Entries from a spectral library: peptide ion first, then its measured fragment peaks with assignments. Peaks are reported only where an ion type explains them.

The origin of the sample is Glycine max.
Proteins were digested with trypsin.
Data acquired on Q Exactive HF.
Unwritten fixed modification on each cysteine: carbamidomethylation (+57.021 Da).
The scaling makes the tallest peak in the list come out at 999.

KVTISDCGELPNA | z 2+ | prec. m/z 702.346
102.0554 / 46 = E immonium
133.0430 / 36 = C(cam) immonium
173.1284 / 11 = int VT-CO
184.1082 / 108 = int PN-CO
186.0866 / 16 = y2-H2O
187.0712 / 130 = y2-NH3
187.1439 / 31 = int TI-CO
197.1289 / 13 = int TI-H2O
201.1242 / 30 = int VT
204.0977 / 285 = y2
211.1443 / 33 = b2-NH3
212.1027 / 486 = int PN
215.1387 / 17 = int TI
228.1701 / 16 = b2
243.1324 / 23 = int EL
276.0652 / 12 = int DC
283.1408 / 48 = y3-H2O
284.1235 / 347 = y3-NH3
300.1547 / 14 = int GEL
301.1504 / 999 = y3
329.2185 / 17 = b3
347.1017 / 48 = int CGE
363.0961 / 31 = int SDC
397.2069 / 14 = y4-NH3
414.2350 / 63 = y4
414.3064 / 48 = a4
424.2913 / 17 = b4-H2O
442.3009 / 50 = b4
460.1847 / 32 = int CGEL
462.1316 / 15 = int DCGE
529.3339 / 15 = b5
644.3577 / 73 = b6
861.4050 / 33 = b8
972.4366 / 30 = b9-H2O
990.4545 / 245 = b9
1075.5408 / 86 = a10
1085.5273 / 30 = b10-H2O
1103.5405 / 179 = b10
Probability correct: 99%